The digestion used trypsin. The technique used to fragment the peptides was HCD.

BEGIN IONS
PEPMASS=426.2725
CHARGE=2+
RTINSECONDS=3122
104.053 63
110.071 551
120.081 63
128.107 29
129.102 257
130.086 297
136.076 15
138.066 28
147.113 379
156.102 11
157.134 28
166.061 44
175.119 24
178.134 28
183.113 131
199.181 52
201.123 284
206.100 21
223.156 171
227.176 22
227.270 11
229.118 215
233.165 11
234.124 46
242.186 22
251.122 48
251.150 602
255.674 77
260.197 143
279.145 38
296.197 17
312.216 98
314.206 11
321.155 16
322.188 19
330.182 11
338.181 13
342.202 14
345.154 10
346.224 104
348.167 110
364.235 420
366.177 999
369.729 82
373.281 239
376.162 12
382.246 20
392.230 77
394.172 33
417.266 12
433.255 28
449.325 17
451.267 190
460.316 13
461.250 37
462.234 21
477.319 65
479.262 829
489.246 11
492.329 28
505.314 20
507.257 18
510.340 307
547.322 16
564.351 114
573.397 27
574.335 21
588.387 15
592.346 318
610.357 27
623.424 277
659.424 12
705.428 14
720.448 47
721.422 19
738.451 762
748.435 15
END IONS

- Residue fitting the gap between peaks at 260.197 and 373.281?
  Observed 113.084, residue mass 113.084, matched to leucine or isoleucine (L/I).

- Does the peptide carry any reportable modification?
  No, none.

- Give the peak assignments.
  110.071 immonium H
129.102 y1-H2O
130.086 y1-NH3
147.113 y1
199.181 internal LL-CO
201.123 a2
223.156 internal LH-CO
227.176 internal LL
229.118 b2
242.186 y2-H2O
251.150 internal LH
255.674 y4++
260.197 y2
312.216 y5++
314.206 a3
342.202 b3
364.235 internal LHL
366.177 internal DLH
369.729 y6++
373.281 y3
417.266 parent-H2O++
451.267 a4
461.250 b4-H2O
477.319 internal LHLL
479.262 b4
492.329 y4-H2O
510.340 y4
564.351 a5
574.335 b5-H2O
592.346 b5
623.424 y5
705.428 b6
720.448 y6-H2O
721.422 y6-NH3
738.451 y6

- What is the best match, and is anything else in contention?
  IDLHLLK (confidence 0.99)